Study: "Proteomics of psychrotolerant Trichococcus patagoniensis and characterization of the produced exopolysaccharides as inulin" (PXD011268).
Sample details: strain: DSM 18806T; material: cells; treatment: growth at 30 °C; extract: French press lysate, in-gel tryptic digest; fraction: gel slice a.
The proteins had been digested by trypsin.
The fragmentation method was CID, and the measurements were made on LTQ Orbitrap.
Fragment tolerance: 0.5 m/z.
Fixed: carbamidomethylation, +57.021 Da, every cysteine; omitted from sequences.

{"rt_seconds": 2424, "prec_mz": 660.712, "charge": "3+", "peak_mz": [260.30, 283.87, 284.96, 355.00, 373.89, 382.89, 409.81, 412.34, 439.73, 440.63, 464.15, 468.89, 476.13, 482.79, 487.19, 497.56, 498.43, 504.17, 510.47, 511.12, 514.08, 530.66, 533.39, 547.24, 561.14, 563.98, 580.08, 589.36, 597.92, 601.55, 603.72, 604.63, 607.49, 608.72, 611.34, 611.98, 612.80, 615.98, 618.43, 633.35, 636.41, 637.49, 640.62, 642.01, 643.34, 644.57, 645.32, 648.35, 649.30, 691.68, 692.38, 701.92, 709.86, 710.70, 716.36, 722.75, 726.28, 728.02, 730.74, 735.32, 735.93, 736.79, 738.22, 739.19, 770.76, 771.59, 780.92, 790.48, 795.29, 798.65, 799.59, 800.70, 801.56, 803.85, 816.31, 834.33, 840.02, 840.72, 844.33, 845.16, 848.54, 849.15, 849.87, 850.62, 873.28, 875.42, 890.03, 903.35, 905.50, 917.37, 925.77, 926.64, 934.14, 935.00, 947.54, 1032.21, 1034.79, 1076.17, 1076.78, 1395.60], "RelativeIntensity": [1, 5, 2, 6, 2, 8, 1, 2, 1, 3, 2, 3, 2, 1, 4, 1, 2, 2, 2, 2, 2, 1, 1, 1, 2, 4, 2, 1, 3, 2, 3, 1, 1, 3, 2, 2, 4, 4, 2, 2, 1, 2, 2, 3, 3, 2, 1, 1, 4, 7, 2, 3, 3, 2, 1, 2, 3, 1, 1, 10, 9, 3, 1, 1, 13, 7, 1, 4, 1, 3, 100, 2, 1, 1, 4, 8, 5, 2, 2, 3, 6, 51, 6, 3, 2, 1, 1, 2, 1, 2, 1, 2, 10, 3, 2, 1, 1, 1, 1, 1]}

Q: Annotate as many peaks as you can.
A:
m/z 799.59: y16++
m/z 849.15: y17++ or b18++
m/z 770.76: y15++
m/z 934.14: y19++
m/z 735.32: y14++
m/z 735.93: b16++
m/z 382.89: b4+
m/z 691.68: y13++
m/z 355.00: a4+
m/z 612.80: y11++
m/z 511.12: b6+

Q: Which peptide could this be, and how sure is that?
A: IGIVGASGTGIQEVSTLIHK [99%]

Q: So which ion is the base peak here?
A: Identity of m/z 799.59: y16++ - the last 16 residues (GASGTGIQEVSTLIHK), charge 2+.

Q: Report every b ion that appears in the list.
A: b4, b6 and b16.